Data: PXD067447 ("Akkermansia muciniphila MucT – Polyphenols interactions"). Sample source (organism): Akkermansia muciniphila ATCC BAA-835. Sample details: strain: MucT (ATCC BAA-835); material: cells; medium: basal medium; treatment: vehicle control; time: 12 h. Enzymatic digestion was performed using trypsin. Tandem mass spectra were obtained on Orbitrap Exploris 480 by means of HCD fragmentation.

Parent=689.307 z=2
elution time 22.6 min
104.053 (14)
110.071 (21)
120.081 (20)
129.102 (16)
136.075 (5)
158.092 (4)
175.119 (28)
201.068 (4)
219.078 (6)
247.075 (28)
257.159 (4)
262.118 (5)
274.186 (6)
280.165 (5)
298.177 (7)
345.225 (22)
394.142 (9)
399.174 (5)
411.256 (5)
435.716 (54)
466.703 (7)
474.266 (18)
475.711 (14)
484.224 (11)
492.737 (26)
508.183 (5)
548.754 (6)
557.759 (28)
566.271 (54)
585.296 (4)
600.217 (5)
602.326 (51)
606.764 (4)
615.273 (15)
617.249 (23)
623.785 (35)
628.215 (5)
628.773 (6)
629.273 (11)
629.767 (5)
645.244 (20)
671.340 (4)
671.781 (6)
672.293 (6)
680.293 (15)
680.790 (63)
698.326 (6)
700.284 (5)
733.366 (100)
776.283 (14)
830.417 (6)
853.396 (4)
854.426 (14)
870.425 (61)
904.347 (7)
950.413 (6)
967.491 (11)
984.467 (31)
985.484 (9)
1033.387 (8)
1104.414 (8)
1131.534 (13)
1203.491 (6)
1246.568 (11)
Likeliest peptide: MDFNHMQEAVR, probability 99%
Modified residues: none
Molecular formula: C57H88N18O18S2
Intensity explained: 83%
Backbone bonds with an ion: 10 of 10
Organism: Akkermansia muciniphila
Precursor neutral mass: 1376.599 Da
Peak identities:
y1	175.119
y2	274.186
y3	345.225
y4	474.266
y5	602.326
y6	733.366
y7	870.425
y7 2+	435.716
y8	984.467
y8 2+	492.737
y9	1131.534
y9 2+	566.271
y10	1246.568
y10 2+	623.785
b2	247.075
b3	394.142
b4	508.183
b5	645.244
b6	776.283
b7	904.347
b8	1033.387
b9	1104.414
b10	1203.491
y1-NH3	158.092
y2-NH3	257.159
y5-NH3	585.296
y7-NH3	853.396
y8-NH3 2+	484.224
y9-NH3 2+	557.759
y10-NH3 2+	615.273
b5-NH3	628.215
a2	219.078
a5	617.249
prec-H2O 2+	680.293
prec-NH3 2+	680.790
int. FN	262.118
int. FNH	399.174
immonium M	104.053
immonium H	110.071
immonium F	120.081